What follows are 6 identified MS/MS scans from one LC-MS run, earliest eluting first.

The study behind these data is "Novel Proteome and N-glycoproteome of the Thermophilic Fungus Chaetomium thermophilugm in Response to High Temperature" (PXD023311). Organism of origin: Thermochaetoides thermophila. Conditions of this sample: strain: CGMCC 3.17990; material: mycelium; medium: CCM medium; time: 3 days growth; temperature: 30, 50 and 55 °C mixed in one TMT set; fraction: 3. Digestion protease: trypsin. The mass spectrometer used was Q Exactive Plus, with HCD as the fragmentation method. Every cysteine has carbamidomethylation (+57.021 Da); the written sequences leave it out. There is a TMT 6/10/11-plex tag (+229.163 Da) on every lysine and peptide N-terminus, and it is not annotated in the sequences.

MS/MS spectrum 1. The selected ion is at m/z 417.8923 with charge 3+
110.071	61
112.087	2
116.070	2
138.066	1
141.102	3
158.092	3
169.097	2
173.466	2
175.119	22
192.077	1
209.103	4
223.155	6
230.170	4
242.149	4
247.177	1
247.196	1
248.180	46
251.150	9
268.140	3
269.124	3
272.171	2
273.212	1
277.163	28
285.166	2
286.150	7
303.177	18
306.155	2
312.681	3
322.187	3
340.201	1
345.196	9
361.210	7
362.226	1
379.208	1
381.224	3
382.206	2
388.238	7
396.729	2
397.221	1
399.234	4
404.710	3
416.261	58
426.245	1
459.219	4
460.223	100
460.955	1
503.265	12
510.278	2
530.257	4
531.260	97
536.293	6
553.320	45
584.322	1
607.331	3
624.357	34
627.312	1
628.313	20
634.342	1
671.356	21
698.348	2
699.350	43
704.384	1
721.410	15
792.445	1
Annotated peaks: 175.119 (y1), 303.177 (y2), 416.261 (y3), 553.320 (y4), 277.163 (y4 2+), 624.357 (y5), 312.681 (y5 2+), 721.410 (y6), 361.210 (y6 2+), 792.445 (y7), 396.729 (y7 2+), 345.196 (b1), 460.223 (b2), 531.260 (b3), 628.313 (b4), 699.350 (b5), 158.092 (y1-NH3), 285.166 (y2-H2O), 286.150 (y2-NH3), 399.234 (y3-NH3), 536.293 (y4-NH3), 607.331 (y5-NH3), 704.384 (y6-NH3), 503.265 (a3), 671.356 (a5), 141.102 (AP-CO internal), 169.097 (AP internal), 209.103 (AH internal), 223.155 (HL-CO internal), 242.149 (LQ internal), 251.150 (HL internal), 306.155 (PAH internal), 322.187 (AHL internal), 379.208 (HLQ internal), 110.071 (imm H), 112.087 (imm R-NH3), 230.170 (intact tag)
Suggested sequence: DDAPAHLQR
Posterior probability: 0.99
PTMs: only the fixed ones; Molecular formula: C50[13C]4H87N16[15N]O17; Organism: Chaetomium thermophilum

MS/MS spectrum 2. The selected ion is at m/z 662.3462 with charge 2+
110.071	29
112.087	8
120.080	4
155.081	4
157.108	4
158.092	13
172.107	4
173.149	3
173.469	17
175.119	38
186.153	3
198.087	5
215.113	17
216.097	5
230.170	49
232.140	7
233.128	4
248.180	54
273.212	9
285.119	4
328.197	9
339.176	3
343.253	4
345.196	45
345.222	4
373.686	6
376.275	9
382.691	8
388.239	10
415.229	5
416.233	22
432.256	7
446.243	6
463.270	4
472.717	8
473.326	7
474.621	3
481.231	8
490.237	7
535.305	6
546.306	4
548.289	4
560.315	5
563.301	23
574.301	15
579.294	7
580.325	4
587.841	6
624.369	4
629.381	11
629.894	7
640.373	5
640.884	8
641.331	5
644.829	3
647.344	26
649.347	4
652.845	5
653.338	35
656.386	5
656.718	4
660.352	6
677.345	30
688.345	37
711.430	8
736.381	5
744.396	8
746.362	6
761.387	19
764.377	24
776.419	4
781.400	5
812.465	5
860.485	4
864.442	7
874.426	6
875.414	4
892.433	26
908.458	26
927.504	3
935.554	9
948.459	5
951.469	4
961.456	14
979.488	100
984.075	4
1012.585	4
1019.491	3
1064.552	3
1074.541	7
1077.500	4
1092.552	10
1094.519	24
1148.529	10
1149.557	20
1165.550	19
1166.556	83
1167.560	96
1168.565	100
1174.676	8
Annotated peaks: 175.119 (y1), 232.140 (y2), 345.222 (y3), 432.256 (y4), 560.315 (y5), 647.344 (y6), 761.387 (y7), 908.458 (y8), 979.488 (y9), 345.196 (b1), 416.233 (b2), 563.301 (b3), 677.345 (b4), 764.377 (b5), 892.433 (b6), 1092.552 (b8), 157.108 (y1-H2O), 158.092 (y1-NH3), 215.113 (y2-NH3), 328.197 (y3-NH3), 415.229 (y4-NH3), 746.362 (b5-H2O), 874.426 (b6-H2O), 875.414 (b6-NH3), 961.456 (b7-H2O), 1074.541 (b8-H2O), 388.239 (a2), 535.305 (a3), 649.347 (a4), 736.381 (a5), 864.442 (a6), 1064.552 (a8), 653.338 (prec-H2O 2+), 198.087 (SQ-H2O internal), 216.097 (SQ internal), 112.087 (imm R-NH3), 120.080 (imm F), 230.170 (intact tag)
Suggested sequence: DAFNSQSLGR
Posterior probability: 0.99
PTMs: only the fixed ones; Molecular formula: C53[13C]4H91N16[15N]O19; Organism: Chaetomium thermophilum

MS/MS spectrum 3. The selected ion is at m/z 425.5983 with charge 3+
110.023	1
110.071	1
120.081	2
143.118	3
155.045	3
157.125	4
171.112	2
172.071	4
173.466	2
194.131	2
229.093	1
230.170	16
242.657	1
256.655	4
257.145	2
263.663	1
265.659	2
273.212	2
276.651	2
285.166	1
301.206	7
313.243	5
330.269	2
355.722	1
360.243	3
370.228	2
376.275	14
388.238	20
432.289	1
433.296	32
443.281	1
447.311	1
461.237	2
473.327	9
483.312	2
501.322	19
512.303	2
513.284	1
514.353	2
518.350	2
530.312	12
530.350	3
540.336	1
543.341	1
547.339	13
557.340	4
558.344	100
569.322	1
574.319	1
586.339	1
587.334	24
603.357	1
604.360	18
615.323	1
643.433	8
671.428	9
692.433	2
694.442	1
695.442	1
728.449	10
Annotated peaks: 376.275 (y1), 433.296 (y2), 547.339 (y3), 604.360 (y4), 301.206 (b1), 388.238 (b2), 501.322 (b3), 558.344 (b4), 671.428 (b5), 728.449 (b6), 530.312 (y3-NH3), 265.659 (y3-NH3 2+), 587.334 (y4-NH3), 370.228 (b2-H2O), 483.312 (b3-H2O), 540.336 (b4-H2O), 273.212 (a1), 360.243 (a2), 473.327 (a3), 530.350 (a4), 643.433 (a5), 143.118 (LG-CO internal), 171.112 (LG internal), 172.071 (GN internal), 229.093 (GNG internal), 230.170 (intact tag)
Suggested sequence: ASLGLGNGK
Posterior probability: 0.99
PTMs: only the fixed ones; Molecular formula: C50[13C]8H101N13[15N]2O16; Organism: Chaetomium thermophilum

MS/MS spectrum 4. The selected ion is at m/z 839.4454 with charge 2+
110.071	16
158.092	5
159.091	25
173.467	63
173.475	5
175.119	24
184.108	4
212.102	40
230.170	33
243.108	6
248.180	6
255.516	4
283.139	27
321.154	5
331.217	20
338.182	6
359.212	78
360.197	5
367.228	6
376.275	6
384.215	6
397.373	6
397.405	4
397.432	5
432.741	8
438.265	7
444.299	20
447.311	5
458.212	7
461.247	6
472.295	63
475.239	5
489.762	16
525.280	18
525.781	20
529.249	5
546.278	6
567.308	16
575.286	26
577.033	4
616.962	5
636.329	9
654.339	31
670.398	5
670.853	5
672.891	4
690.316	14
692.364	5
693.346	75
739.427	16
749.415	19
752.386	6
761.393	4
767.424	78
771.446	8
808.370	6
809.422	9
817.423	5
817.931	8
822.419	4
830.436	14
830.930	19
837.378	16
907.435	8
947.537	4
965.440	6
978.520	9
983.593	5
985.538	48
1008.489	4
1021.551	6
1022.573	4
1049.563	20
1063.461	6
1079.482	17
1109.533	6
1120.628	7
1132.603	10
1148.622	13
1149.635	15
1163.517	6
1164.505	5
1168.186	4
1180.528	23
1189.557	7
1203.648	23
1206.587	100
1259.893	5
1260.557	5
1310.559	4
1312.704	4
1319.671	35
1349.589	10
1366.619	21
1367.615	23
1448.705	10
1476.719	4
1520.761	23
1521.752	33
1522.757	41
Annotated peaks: 175.119 (y1), 338.182 (y2), 475.239 (y3), 546.278 (y4), 693.346 (y5), 808.370 (y6), 907.435 (y7), 1008.489 (y8), 1109.533 (y9), 1206.587 (y10), 1319.671 (y11), 359.212 (b1), 472.295 (b2), 670.398 (b4), 771.446 (b5), 985.538 (b7), 1132.603 (b8), 1203.648 (b9), 670.853 (b10 2+), 752.386 (b11 2+), 158.092 (y1-NH3), 321.154 (y2-NH3), 458.212 (y3-NH3), 529.249 (y4-NH3), 1189.557 (y10-NH3), 331.217 (a1), 444.299 (a2), 830.436 (prec-H2O 2+), 830.930 (prec-NH3 2+), 110.071 (imm H), 230.170 (intact tag)
Suggested sequence: ELPTTVDFAHYR
Posterior probability: 0.99
PTMs: only the fixed ones; Molecular formula: C74[13C]4H117N18[15N]O22; Organism: Chaetomium thermophilum
Probably mixed in: HAESLPNAVWTNQFDNTANR, charge 3, m/z 838.75; its peaks: 360.197 (y3), 438.265 (b2), 461.247 (y4), 567.308 (b3), 575.286 (y5), 654.339 (b4), 690.316 (y6), 767.424 (b5), 837.378 (y7), 965.440 (y8), 978.520 (b7), 1079.482 (y9), 1148.622 (b9), 1180.528 (y10), 1366.619 (y11)

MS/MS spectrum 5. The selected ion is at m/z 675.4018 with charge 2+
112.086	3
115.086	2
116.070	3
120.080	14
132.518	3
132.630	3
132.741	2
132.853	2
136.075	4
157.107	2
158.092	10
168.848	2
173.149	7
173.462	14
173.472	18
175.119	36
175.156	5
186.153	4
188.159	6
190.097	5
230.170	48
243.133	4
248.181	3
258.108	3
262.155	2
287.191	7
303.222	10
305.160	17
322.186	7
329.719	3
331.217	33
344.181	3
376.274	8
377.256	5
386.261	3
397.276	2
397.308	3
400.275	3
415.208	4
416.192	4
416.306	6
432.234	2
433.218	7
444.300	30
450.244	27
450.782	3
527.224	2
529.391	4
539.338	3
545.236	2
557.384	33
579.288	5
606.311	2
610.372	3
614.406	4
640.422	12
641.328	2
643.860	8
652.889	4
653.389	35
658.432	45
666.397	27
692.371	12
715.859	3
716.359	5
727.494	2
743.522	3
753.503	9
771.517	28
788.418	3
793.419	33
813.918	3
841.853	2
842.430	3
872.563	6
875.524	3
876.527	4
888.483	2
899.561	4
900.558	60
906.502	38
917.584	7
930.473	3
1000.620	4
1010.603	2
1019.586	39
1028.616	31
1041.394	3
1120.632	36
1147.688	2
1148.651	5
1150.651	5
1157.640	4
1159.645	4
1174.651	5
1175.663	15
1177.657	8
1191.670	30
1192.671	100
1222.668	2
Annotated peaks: 175.119 (y1), 322.186 (y2), 450.244 (y3), 579.288 (y4), 692.371 (y5), 793.419 (y6), 906.502 (y7), 1019.586 (y8), 331.217 (b1), 444.300 (b2), 557.384 (b3), 658.432 (b4), 771.517 (b5), 900.558 (b6), 1028.616 (b7), 157.107 (y1-H2O), 158.092 (y1-NH3), 305.160 (y2-NH3), 432.234 (y3-H2O), 433.218 (y3-NH3), 640.422 (b4-H2O), 753.503 (b5-H2O), 1010.603 (b7-H2O), 303.222 (a1), 416.306 (a2), 529.391 (a3), 743.522 (a5), 872.563 (a6), 1000.620 (a7), 666.397 (prec-H2O 2+), 243.133 (LE internal), 258.108 (EQ internal), 344.181 (TLE internal), 112.086 (imm R-NH3), 120.080 (imm F), 230.170 (intact tag)
Suggested sequence: TLLTLEQFR
Posterior probability: 0.99
PTMs: only the fixed ones; Molecular formula: C59[13C]4H105N14[15N]O17; Organism: Chaetomium thermophilum

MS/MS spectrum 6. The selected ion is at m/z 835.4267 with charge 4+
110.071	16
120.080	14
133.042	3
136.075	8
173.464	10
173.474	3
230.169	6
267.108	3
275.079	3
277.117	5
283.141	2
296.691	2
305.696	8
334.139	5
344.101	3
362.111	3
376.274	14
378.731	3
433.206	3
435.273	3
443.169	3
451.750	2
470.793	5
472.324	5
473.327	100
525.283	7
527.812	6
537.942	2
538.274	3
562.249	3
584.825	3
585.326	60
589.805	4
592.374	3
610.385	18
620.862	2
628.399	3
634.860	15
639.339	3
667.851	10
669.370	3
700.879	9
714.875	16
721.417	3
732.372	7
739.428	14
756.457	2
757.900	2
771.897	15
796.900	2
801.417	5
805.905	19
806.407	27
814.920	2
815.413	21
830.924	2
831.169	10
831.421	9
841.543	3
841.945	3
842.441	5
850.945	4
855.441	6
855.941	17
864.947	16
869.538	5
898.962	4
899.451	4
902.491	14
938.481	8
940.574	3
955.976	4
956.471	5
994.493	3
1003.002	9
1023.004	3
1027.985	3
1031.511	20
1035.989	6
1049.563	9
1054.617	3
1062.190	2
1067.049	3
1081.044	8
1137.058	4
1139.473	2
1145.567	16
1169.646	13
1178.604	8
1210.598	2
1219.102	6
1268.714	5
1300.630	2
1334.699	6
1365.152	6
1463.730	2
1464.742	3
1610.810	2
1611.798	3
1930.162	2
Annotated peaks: 376.274 (y1), 473.327 (y2), 610.385 (y3), 305.696 (y3 2+), 739.428 (y4), 902.491 (y5), 451.750 (y5 2+), 1049.563 (y6), 525.283 (y6 2+), 1178.604 (y7), 589.805 (y7 2+), 639.339 (y8 2+), 1334.699 (y9), 667.851 (y9 2+), 1463.730 (y10), 732.372 (y10 2+), 1610.810 (y11), 805.905 (y11 2+), 855.441 (y12 2+), 898.962 (y13 2+), 955.976 (y14 2+), 1035.989 (y15 2+), 628.399 (b3), 756.457 (b4), 378.731 (b4 2+), 869.538 (b5), 435.273 (b5 2+), 940.574 (b6), 470.793 (b6 2+), 1054.617 (b7), 527.812 (b7 2+), 1169.646 (b8), 585.326 (b8 2+), 1268.714 (b9), 634.860 (b9 2+), 714.875 (b10 2+), 771.897 (b11 2+), 815.413 (b12 2+), 864.947 (b13 2+), 938.481 (b14 2+), 1003.002 (b15 2+), 1031.511 (b16 2+), 1081.044 (b17 2+), 1145.567 (b18 2+), 1219.102 (b19 2+), 1300.630 (b20 2+), 1365.152 (b21 2+), 592.374 (y3-H2O), 721.417 (y4-H2O), 796.900 (y11-H2O 2+), 1611.798 (b12-H2O), 806.407 (b12-H2O 2+), 855.941 (b13-H2O 2+), 994.493 (b15-NH3 2+), 1023.004 (b16-NH3 2+), 1137.058 (b18-NH3 2+), 1210.598 (b19-NH3 2+), 841.543 (a5), 830.924 (prec-H2O 4+), 831.169 (prec-NH3 4+), 267.108 (EH internal), 275.079 (CN internal), 277.117 (FE internal), 334.139 (FEG internal), 344.101 (CNS-H2O internal), 362.111 (CNS internal), 433.206 (VFEG internal), 110.071 (imm H), 120.080 (imm F), 133.042 (imm C(cam)), 136.075 (imm Y), 230.169 (intact tag), 831.421 (prec-NH3 4+ M+1), 956.471 (y14 2+ M+1), 1464.742 (y10 M+1)
Suggested sequence: RLEQIANDVCNSVFEGVEFYEHPK
Posterior probability: 0.99
PTMs: only the fixed ones; Molecular formula: C143[13C]8H230N36[15N]2O45S; Organism: Chaetomium thermophilum